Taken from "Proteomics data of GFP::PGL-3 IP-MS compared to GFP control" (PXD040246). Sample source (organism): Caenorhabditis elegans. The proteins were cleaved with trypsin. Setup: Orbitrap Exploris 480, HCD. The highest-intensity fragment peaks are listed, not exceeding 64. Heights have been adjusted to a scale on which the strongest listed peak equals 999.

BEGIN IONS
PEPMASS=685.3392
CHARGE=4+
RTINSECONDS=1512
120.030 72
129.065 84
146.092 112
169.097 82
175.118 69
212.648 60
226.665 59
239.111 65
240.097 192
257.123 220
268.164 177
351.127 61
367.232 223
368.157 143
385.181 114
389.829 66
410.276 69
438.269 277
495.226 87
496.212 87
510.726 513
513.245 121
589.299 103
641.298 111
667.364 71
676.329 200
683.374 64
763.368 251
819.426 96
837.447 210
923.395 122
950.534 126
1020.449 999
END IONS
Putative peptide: APVVAPSSQLQQQQQQPC[Carbamidomethyl]SSNQTAR
P(correct): 99%
Modified residues: carbamidomethylation on C18
Chemical formula: C111H184N38O41S
Precursor mass error: +2.7 ppm
Share of listed intensity explained: 73%
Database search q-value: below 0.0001
Source protein: Uncharacterized protein (C08F8.3, S6FN37)
Protein positions: 326-350
Organism: Caenorhabditis elegans
Order not shown by the fragments: A1-P2, P6-Q9, N21-A24
Interpreted peaks:
| m/z | ion |
|---|---|
| 169.097 | b2 |
| 175.118 | y1 |
| 257.123 | int QQ |
| 268.164 | b3 |
| 367.232 | b4 |
| 385.181 | int QQQ |
| 410.276 | a5 |
| 438.269 | b5 |
| 510.726 | y9^2 |
| 589.299 | y5 |
| 676.329 | y6 |
| 763.368 | y7 |
| 819.426 | b9-H2O |
| 837.447 | b9 |
| 923.395 | y8 |
| 950.534 | b10 |
| 1020.449 | y9 |